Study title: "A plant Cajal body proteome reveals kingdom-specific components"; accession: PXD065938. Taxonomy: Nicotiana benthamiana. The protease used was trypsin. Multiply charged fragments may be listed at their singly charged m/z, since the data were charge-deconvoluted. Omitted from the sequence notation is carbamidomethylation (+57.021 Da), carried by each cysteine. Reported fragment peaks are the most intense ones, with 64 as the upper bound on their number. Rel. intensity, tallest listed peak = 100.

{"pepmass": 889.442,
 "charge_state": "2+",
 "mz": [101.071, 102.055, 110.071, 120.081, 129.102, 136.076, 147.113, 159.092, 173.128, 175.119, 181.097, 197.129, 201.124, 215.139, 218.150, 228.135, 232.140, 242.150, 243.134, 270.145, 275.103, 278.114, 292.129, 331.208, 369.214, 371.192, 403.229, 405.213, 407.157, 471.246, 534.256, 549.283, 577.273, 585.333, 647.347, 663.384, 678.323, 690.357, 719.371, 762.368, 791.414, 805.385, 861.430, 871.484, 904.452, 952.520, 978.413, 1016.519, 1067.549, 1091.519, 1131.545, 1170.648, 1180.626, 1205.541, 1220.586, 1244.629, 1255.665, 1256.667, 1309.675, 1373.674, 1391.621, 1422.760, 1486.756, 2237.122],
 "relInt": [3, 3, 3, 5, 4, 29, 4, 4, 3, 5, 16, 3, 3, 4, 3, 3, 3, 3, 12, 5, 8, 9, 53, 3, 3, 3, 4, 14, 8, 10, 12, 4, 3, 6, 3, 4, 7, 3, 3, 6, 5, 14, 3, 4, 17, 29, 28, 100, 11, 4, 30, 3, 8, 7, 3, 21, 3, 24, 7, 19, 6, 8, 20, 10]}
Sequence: YQLELDPQLEAM(+15.99)VGR 0.99
Molecular formula: C77H124N20O26S | Calculated monoisotopic mass: 1776.8716 Da | Share of listed intensity explained: 66% | Backbone bonds with an ion: 11 of 14 | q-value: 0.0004 | Neutral mass: 1776.869 Da
Annotation: Q immonium at 101.071, E immonium at 102.055, Y immonium at 136.076, y1 at 175.119, int(LE-CO) at 215.139, y2 at 232.140, int(QL) at 242.150, int(LE) at 243.134, b2-NH3 at 275.103, b2 at 292.129, y3 at 331.208, int(QLE) at 371.192, b3 at 405.213, int(LELD) at 471.246, b4 at 534.256, y5 at 549.283, y6 at 678.323, b6 at 762.368, y7 at 791.414, y9-CH4SO at 952.520, y9 at 1016.519, y10-CH4SO at 1067.549, y10 at 1131.545, y11-CH4SO at 1180.626, y11 at 1244.629, y12-CH4SO at 1309.675, y12 at 1373.674, y13-CH4SO at 1422.760, y13 at 1486.756